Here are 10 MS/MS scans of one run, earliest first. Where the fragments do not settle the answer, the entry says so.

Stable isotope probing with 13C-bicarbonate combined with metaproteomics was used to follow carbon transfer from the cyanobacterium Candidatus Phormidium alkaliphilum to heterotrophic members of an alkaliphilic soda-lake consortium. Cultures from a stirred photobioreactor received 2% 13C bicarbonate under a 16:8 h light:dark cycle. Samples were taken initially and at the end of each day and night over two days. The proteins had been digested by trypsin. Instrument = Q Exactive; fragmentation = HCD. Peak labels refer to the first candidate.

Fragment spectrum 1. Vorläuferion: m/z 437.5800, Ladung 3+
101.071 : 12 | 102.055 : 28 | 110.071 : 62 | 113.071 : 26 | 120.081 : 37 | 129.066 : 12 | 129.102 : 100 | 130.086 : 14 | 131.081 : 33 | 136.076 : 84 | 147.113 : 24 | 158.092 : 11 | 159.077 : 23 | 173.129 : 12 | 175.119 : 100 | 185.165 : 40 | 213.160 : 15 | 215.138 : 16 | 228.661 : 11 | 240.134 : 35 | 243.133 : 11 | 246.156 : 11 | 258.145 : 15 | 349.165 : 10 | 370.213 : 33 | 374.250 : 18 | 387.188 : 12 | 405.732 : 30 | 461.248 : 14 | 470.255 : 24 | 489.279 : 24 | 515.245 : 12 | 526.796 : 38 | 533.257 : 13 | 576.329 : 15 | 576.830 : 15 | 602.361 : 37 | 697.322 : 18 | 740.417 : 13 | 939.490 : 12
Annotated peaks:
175.119  y1 +R
246.156  y2 +A
374.250  y3 +K
489.279  y4 +D
602.361  y5 +L
370.213  y6++ +H
405.732  y7++ +A
470.255  y8++ +E
526.796  y9++ +I
576.329  y10++ +V
159.077  b2 +GT
258.145  b3 +V
158.092  y1-NH3
461.248  y8-H2O++
240.134  b3-H2O
131.081  a2
185.165  internal-VI-CO
213.160  internal-VI
215.138  internal-IE-CO
243.133  internal-IE
102.055  imm. E
110.071  imm. H
576.830  y10++ M+1
Putative IDs: {"GTVIEAHLDKAR via the M+1 peak": "99%"}
Stretches of unproven order: G1-T2

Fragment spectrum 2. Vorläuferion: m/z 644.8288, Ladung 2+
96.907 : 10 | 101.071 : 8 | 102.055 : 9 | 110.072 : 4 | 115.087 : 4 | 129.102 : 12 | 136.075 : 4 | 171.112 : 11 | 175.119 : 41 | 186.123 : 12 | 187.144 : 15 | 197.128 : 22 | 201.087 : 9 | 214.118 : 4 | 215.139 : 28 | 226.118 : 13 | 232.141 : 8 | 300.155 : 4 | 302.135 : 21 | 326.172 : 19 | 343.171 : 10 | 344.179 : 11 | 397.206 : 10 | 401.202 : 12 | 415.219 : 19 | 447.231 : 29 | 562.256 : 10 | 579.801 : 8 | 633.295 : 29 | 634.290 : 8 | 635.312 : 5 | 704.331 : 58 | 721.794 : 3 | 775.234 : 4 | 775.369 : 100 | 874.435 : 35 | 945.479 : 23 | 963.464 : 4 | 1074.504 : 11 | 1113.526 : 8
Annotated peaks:
175.119  y1 +R
232.141  y2 +G
447.231  y4 +SQ
562.256  y5 +D
633.295  y6 +A
704.331  y7 +A
775.369  y8 +A
874.435  y9 +V
945.479  y10 +A
215.139  b2 +LT
344.179  b3 +E
415.219  b4 +A
343.171  y3-NH3
197.128  b2-H2O
326.172  b3-H2O
397.206  b4-H2O
187.144  a2
171.112  internal-AV
201.087  internal-EA
214.118  internal-AAA
300.155  internal-EAV
302.135  internal-TEA
401.202  internal-TEAV
101.071  imm. Q
102.055  imm. E
Putative IDs: {"LTEAVAAADSQGR": "99%"}
Stretches of unproven order: L1-T2, S10-Q11

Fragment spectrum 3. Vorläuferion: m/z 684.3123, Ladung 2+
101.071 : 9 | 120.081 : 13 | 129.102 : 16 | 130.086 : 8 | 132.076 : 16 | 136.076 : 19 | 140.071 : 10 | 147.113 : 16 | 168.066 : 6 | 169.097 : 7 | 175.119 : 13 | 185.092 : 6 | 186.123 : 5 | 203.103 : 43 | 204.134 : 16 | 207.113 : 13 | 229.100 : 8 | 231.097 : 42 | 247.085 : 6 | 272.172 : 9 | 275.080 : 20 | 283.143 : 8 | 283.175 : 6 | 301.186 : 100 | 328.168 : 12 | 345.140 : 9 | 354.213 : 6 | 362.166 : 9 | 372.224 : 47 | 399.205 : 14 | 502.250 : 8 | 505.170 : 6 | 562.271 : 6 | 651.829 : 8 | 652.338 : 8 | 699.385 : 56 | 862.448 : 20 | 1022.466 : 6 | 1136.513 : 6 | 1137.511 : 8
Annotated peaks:
147.113  y1 +K
204.134  y2 +G
301.186  y3 +P
372.224  y4 +A
699.385  y7 +PMV
862.448  y8 +Y
1136.513  y10 +NC(+57.02)
231.097  b2 +TE
345.140  b3 +N
505.170  b4 +C(+57.02)
129.102  y1-H2O
130.086  y1-NH3
186.123  y2-H2O
283.175  y3-H2O
354.213  y4-H2O
203.103  a2
169.097  internal-AP
229.100  internal-PM
247.085  internal-NC(+57.02)-CO
275.080  internal-NC(+57.02)
328.168  internal-PMV
399.205  internal-PMVA
136.076  imm. Y
1137.511  y10 M+1
Putative IDs: {"TENC(+57.02)YPMVAPGK via the M+1 peak": "99%"}
Stretches of unproven order: T1-E2, P6-V8

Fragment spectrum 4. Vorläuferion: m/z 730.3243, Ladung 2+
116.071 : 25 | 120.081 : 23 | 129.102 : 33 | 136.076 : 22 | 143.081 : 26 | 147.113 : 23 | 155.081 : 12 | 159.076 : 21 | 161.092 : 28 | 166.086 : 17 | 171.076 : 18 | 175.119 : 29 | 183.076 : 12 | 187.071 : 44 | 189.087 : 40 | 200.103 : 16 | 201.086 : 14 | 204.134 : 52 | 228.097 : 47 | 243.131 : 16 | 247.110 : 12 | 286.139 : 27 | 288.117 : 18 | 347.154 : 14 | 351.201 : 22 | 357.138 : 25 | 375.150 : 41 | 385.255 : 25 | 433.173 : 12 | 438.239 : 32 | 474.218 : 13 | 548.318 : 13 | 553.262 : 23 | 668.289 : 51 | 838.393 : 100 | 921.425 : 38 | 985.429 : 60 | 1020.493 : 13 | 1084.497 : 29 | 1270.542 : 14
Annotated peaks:
147.113  y1 +K
204.134  y2 +G
351.201  y3 +F
553.262  y5 +SD
668.289  y6 +D
838.393  y8 +GI
985.429  y9 +M(+15.99)
1084.497  y10 +V
189.087  b2 +ST
375.150  b4 +GE
474.218  b5 +V
129.102  y1-H2O
921.425  y9-CH4SO
1020.493  y10-CH4SO
171.076  b2-H2O
228.097  b3-H2O
357.138  b4-H2O
161.092  a2
347.154  a4
159.076  internal-TG
187.071  internal-GE
247.110  internal-VM(+15.99)
286.139  internal-GEV
288.117  internal-TGE
433.173  internal-GEVM(+15.99)
120.081  imm. F
Putative IDs: {"STGEVM(+15.99)GIDSDFGK via the M+1 peak": "99%"}
Stretches of unproven order: S1-T2, G3-E4, G7-I8, S10-D11

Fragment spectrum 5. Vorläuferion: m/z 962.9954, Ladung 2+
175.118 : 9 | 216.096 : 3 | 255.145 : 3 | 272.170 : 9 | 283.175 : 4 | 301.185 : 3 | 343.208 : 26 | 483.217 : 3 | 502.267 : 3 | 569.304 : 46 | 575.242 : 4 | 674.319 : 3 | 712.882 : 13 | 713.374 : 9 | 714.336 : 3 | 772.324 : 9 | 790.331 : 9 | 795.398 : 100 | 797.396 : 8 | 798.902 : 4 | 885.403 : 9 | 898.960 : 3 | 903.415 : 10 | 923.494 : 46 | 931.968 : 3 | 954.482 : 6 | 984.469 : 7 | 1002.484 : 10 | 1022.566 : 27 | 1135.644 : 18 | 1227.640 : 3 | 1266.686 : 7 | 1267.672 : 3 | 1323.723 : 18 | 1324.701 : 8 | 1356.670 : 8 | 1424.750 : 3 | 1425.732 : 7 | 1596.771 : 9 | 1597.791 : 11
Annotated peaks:
175.118  y1 +R
272.170  y2 +P
343.208  y3 +A
569.304  y5 +PE
795.398  y7 +PE
923.494  y8 +K
1022.566  y9 +V
1135.644  y10 +L
1227.640  b12
1356.670  b13 +E
255.145  y2-NH3
797.396  y14-NH3++
954.482  p-NH3++
Putative IDs: {"GSIGDRGM(+15.99)LVKPEPEAPR": "99%"}
Stretches of unproven order: G1-M8, P14-E15

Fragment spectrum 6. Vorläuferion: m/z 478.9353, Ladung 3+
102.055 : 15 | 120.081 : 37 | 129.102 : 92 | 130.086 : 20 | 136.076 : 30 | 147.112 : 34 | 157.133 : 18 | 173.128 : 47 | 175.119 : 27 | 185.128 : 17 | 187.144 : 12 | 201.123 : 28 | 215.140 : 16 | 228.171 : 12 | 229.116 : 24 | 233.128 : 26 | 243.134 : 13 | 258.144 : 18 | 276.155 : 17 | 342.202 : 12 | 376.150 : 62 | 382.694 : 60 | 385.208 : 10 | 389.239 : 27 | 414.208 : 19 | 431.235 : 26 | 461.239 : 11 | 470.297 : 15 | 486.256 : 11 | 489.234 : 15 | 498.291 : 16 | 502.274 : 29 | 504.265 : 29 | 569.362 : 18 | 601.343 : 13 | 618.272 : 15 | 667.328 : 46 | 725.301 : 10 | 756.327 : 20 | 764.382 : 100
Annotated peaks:
147.112  y1 +K
276.155  y2 +E
389.239  y3 +L
504.265  y4 +D
667.328  y5 +Y
764.382  y6 +P
382.694  y6++
228.171  b2 +VK
569.362  b5 +VEL
129.102  y1-H2O
130.086  y1-NH3
258.144  y2-H2O
486.256  y4-H2O
342.202  internal-VEL
376.150  internal-PYD
470.297  internal-KVEL
489.234  internal-PYDL
618.272  internal-PYDLE
102.055  imm. E
136.076  imm. Y
Putative IDs: {"VKVELTPYDLEK via the M+1 peak": "99%"}
Stretches of unproven order: V1-K2, V3-L5

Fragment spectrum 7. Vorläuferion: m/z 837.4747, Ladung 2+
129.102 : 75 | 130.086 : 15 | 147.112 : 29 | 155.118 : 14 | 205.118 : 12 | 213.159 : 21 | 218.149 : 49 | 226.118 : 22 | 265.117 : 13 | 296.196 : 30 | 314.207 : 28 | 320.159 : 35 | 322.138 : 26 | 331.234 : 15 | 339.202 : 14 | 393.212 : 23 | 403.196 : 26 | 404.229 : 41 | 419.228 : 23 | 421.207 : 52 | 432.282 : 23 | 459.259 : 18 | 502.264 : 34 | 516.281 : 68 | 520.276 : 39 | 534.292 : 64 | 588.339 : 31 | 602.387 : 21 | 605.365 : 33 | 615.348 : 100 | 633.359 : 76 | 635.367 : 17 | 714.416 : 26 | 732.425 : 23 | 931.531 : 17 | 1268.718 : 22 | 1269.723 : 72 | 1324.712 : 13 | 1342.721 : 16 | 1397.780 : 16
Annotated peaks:
147.112  y1 +K
218.149  y2 +A
331.234  y3 +I
432.282  y4 +T
602.387  y6 +GI
1269.723  y12
635.367  y12++
1397.780  y14 +GA
404.229  b4
1342.721  b13
129.102  y1-H2O
130.086  y1-NH3
314.207  y3-NH3
1324.712  b13-H2O
226.118  internal-GAP
339.202  internal-PQI
Putative IDs: {"KFGAPQIVN(+0.98)DGITIAK via the M+1 peak": "45%", "KFGAPQIVNDGITIAK via the M+2 peak": "35%", "KFGAPQ(+0.98)IVNDGITIAK via the M+1 peak": "10%"}
A deamidated peptide is hard to tell from a heavier isotope of the unmodified one.

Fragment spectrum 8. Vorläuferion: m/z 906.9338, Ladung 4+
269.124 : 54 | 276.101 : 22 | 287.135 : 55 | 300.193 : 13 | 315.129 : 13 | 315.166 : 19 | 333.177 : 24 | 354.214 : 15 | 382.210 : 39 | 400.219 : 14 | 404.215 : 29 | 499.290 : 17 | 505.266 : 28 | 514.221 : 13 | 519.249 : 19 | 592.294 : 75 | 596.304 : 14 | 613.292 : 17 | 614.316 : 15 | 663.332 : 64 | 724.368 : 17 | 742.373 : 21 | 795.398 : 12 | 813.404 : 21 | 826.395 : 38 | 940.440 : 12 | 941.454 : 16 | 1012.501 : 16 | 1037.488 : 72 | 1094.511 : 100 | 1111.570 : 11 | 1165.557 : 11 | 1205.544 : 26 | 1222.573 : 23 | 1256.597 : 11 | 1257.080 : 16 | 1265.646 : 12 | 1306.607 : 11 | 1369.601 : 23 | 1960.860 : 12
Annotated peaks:
333.177  y3 +EGK
404.215  y4 +A
505.266  y5 +T
592.294  y6 +S
663.332  y7 +A
826.395  y8 +Y
940.440  y9 +N
1037.488  y10 +P
519.249  y10++
1094.511  y11 +G
1222.573  y12 +Q
315.166  y3-H2O
1205.544  y12-NH3
1012.501  b19-NH3++
1256.597  b23-NH3++
269.124  internal-GPN
300.193  internal-SLV
315.129  internal-DGAA
Putative IDs: {"SQSLVDGAAQAVYNKFPYTTQMQGPNYASTAEGK via the M+2 peak": "70%", "SQSLVDGAAQAVYN(+0.98)KFPYTTQMQGPNYASTAEGK via the M+1 peak": "10%"}
A deamidated peptide is hard to tell from a heavier isotope of the unmodified one.

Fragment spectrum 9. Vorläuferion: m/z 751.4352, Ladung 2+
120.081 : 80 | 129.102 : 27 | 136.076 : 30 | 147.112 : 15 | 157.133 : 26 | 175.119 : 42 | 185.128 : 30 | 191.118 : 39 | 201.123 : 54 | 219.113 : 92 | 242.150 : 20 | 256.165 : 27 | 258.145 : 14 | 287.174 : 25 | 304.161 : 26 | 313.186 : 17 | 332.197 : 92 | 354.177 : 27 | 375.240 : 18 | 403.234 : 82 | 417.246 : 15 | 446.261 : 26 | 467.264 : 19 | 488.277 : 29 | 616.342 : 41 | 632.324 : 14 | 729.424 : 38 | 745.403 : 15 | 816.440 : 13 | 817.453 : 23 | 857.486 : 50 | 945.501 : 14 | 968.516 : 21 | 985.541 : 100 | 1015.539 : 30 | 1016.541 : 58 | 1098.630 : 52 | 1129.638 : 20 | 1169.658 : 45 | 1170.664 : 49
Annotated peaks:
175.119  y1 +R
304.161  y2 +E
417.246  y3 +I
616.342  y5 +QA
729.424  y6 +I
857.486  y7 +Q
985.541  y8 +Q
1098.630  y9 +I
1169.658  y10 +A
219.113  b2 +FA
332.197  b3 +I
403.234  b4 +A
968.516  y8-NH3
191.118  a2
375.240  a4
157.133  internal-AI-CO
185.128  internal-AI
242.150  internal-IQ
256.165  internal-AIA
313.186  internal-AIQ
120.081  imm. F
1170.664  y10 M+1
Putative IDs: {"FAIAIQQIQAIER via the M+1 peak": "99%"}
Stretches of unproven order: F1-A2, Q9-A10

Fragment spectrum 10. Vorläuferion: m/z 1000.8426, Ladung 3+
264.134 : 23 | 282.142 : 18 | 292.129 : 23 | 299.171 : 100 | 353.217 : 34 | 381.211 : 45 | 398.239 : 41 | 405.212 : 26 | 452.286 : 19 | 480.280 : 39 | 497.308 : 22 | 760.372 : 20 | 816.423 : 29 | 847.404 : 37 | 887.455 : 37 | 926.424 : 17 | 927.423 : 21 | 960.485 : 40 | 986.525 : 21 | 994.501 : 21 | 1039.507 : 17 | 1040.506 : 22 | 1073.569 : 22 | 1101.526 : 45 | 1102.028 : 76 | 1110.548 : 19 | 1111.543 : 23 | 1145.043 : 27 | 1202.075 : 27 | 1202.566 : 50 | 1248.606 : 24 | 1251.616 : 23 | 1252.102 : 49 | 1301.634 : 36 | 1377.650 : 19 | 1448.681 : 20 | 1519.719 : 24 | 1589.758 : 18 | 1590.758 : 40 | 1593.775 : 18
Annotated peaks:
926.424  y8
1039.507  y9 +L
1110.548  y10 +A
1589.758  y15
1101.526  y21++
1145.043  y22++ +S
1202.075  y23++ +N
1251.616  y24++ +V
299.171  b3 +QGI
398.239  b4 +V
497.308  b5 +V
282.142  b3-NH3
381.211  b4-NH3
480.280  b5-NH3
994.501  p-NH3+++
927.423  y8 M+1
1040.506  y9 M+1
1102.028  y21++ M+1
1111.543  y10 M+1
1202.566  y23++ M+1
1590.758  y15 M+1
Putative IDs: {"QGIVVVNSPEGN(+0.98)TIAAAEHALAMMMSLSR via the M+2 peak": "85%"}
Stretches of unproven order: Q1-I3, P9-I14, A15-H19, A22-R29